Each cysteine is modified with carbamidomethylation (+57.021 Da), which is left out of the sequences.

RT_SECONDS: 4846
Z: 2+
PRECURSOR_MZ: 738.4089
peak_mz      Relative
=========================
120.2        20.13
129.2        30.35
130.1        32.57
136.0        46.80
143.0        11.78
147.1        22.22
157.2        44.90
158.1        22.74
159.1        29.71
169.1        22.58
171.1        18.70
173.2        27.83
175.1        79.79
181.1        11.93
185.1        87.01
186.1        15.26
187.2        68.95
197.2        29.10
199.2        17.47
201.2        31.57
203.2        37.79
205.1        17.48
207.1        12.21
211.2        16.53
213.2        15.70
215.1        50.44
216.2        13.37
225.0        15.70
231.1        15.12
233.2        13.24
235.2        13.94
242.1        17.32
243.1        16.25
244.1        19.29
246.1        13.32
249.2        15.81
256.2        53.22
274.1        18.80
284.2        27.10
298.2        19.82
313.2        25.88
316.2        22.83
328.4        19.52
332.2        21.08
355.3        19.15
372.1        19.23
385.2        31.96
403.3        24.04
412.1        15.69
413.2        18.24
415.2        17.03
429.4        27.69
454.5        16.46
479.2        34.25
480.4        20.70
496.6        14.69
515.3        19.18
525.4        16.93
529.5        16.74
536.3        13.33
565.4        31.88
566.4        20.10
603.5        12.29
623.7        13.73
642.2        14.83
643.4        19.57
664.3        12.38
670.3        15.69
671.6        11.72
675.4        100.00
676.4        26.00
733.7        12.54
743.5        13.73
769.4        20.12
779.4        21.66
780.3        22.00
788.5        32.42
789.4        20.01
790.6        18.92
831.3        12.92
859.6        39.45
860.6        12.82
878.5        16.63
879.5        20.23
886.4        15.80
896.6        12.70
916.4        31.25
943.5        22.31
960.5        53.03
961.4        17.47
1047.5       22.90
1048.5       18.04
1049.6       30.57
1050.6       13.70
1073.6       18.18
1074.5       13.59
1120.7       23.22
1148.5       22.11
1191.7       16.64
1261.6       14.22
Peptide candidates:
1) TTAELTALPVFGGAK	99%
Modified residues: none | Formula: C67H110N16O21 | Calculated monoisotopic mass: 1474.8031 Da | Error: +0.1 ppm | Intensity explained: 37% | From protein: Ribonuclease D (MSMEI_2709, I7G0M5) | Protein positions: 281-295 | Taxon: Mycolicibacterium smegmatis | Order not fixed by the main ion series: P9-V10, G12-A14
Fragment ions: 120.2: F immonium, 129.2: y1-18, 130.1: y1-17, 147.1: y1, 175.1: a2, 185.1: b2-18, 203.2: b2, 246.1: a3, 256.2: b3-18, 274.1: b3, 332.2: y4, 385.2: b4-18, 403.3: b4, 479.2: y5, 670.3: b7-18, 675.4: y7, 676.4: y7 M+1, 788.5: y8, 789.4: y8 M+1, 859.6: y9, 860.6: y9 M+1, 943.5: y10-17, 960.5: y10, 961.4: y10 M+1, 1073.6: y11, 1074.5: y11 M+1

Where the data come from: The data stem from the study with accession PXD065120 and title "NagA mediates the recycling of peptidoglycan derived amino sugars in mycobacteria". Taxon: Mycolicibacterium smegmatis. Sample details: material: whole cells; medium: Middlebrook 7H9; time: mid-exponential phase (OD600 0.8); genotype: wild type. Proteolysis was carried out with trypsin. Mass spectrometer used: Orbitrap Fusion. MS2 resolution: low (0.5 m/z tolerance).